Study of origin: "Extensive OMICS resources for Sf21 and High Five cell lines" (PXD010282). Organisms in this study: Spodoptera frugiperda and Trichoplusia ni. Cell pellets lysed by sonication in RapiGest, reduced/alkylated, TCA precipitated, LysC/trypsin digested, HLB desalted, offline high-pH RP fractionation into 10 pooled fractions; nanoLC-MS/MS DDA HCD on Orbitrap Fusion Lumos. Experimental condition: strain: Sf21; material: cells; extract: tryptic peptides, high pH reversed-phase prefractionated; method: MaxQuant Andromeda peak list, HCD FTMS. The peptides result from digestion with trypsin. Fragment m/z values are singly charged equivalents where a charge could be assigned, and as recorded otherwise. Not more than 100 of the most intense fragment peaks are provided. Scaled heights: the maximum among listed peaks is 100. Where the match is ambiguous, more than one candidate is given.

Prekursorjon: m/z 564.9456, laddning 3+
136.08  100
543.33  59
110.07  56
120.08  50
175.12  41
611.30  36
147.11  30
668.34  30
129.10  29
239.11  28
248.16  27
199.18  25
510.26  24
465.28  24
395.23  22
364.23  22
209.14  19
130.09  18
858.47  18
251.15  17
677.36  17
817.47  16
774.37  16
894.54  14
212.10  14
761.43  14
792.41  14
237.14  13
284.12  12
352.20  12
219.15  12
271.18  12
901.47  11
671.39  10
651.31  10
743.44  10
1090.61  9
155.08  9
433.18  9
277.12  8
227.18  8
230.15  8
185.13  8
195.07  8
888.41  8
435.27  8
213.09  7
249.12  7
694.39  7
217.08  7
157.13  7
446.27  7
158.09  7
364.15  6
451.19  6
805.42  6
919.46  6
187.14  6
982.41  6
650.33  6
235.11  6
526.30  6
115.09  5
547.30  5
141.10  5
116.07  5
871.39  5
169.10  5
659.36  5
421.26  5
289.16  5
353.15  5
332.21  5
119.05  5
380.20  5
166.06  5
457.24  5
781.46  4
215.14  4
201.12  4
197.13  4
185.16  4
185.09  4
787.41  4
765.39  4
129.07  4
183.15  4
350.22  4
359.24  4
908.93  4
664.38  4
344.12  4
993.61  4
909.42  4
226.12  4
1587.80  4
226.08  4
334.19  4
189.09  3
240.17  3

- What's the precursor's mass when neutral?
  The neutral mass is 1691.815 Da, from (m/z − 1.00728) × 3.

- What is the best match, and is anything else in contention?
  IIHTPDQNYTDFTK
Estimated confidence: secure, 99%

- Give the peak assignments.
  110.07: immonium H
116.07: y2-NH3^2
120.08: immonium F
129.10: y1-H2O
130.09: y1-NH3
136.08: immonium Y
147.11: y1
185.09: int(PD-CO)
189.09: int(TD-CO)
199.18: a2
213.09: int(PD)
217.08: int(TD)
227.18: b2
230.15: y2-H2O
239.11: int(HT)
248.16: y2
249.12: int(FT)
251.15: int(IH)
334.19: int(IHT-H2O)
352.20: int(IHT)
364.15: int(TDF)
364.23: b3
395.23: y3
451.19: int(HTPD)
465.28: b4
510.26: y4
611.30: y5
659.36: b6-H2O
677.36: b6
774.37: y6
787.41: b7-H2O
805.42: b7
871.39: y7-NH3
888.41: y7
919.46: b8

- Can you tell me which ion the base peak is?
  The peak at m/z 136.08 comes from immonium Y, that is, the immonium ion of tyrosine.

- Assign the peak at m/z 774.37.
  That's y6 at m/z 774.37, in other words the last 6 residues (YTDFTK), charge 1+.

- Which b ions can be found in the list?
  b2, b3, b4, b6, b7 and b8.

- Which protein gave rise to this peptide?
  Thiamin pyrophosphokinase 1 isoform X1 (LOC118268531, A0A9R0EBN3, Spodoptera frugiperda), residues 131 to 144 (other genes whose proteins hold it: 1).